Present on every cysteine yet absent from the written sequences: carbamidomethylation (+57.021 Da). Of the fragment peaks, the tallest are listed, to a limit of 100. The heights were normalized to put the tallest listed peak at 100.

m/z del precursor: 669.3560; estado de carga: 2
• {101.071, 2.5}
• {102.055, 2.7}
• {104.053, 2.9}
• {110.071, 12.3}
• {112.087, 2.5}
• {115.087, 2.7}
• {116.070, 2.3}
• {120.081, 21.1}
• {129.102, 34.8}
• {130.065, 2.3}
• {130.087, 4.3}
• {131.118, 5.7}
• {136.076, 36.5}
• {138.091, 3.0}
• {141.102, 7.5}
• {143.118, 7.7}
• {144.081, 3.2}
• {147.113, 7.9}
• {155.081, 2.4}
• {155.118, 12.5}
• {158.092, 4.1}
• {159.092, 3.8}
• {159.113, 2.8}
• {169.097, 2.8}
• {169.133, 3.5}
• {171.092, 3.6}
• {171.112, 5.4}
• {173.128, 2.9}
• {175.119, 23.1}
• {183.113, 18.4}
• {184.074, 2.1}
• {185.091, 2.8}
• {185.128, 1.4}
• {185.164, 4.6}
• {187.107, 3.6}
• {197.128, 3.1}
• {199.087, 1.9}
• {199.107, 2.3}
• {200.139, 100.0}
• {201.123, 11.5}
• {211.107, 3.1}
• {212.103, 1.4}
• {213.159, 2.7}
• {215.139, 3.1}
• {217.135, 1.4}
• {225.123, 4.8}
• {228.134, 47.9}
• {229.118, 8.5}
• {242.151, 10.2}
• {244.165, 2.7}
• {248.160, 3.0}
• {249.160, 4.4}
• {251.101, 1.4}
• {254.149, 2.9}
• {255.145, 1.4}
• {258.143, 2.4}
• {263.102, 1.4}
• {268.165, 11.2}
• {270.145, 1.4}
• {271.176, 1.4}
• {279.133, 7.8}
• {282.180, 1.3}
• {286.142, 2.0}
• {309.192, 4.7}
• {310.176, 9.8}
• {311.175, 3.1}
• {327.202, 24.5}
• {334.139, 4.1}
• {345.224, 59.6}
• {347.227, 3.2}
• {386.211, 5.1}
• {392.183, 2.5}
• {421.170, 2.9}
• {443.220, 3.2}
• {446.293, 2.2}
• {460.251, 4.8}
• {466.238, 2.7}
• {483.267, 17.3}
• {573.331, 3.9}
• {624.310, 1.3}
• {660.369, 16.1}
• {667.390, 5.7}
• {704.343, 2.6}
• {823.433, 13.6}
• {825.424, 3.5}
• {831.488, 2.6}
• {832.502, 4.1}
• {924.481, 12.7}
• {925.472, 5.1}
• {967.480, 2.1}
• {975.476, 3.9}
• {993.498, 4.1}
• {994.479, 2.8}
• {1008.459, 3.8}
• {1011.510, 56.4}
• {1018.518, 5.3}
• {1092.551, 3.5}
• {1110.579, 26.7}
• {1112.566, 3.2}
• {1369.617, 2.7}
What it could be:
* NLVSTYSIDGLR	high
Elemental formula: C58H96N16O20
Calculated mass: 1336.6987 Da
Precursor error: -0.9 ppm
Intensity explained: 64%
Cleavages seen: 9 of 11
Protein: alpha-amylase (gh13-1, Q7S4K0)
Location: 215-226
Stretches of unproven order: N1-L2, G10-L11
Identified fragments: 112.087 [immonium R-NH3], 136.076 [immonium Y], 143.118 [internal GL-CO], 158.092 [y1-NH3], 159.113 [internal VS-CO], 169.097 [internal VS-H2O], 171.112 [internal GL], 173.128 [internal SI-CO], 175.119 [y1], 183.113 [internal SI-H2O], 185.164 [internal LV-CO], 187.107 [internal VS], 200.139 [a2], 201.123 [internal SI], 211.107 [b2-NH3], 213.159 [internal LV], 228.134 [b2], 229.118 [internal ID], 251.101 [internal YS], 271.176 [y2-NH3], 286.142 [internal IDG], 309.192 [b3-H2O], 310.176 [b3-NH3], 327.202 [b3], 345.224 [y3], 443.220 [y4-NH3], 460.251 [y4], 573.331 [y5], 660.369 [y6], 823.433 [y7], 924.481 [y8], 975.476 [b9-H2O], 993.498 [b9], 994.479 [y9-NH3], 1011.510 [y9], 1110.579 [y10]

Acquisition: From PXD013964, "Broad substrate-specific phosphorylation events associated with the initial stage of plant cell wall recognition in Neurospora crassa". The sample is from Neurospora crassa. Conditions of this sample: strain: FGSC 2489; genotype: wild type; medium: Vogel's salts, pre-grown on 2% sucrose; treatment: glucomannodextrins; dose: 2 mM; time: 2 minute. The protein sample was treated with trypsin for digestion. Instrument | Q Exactive.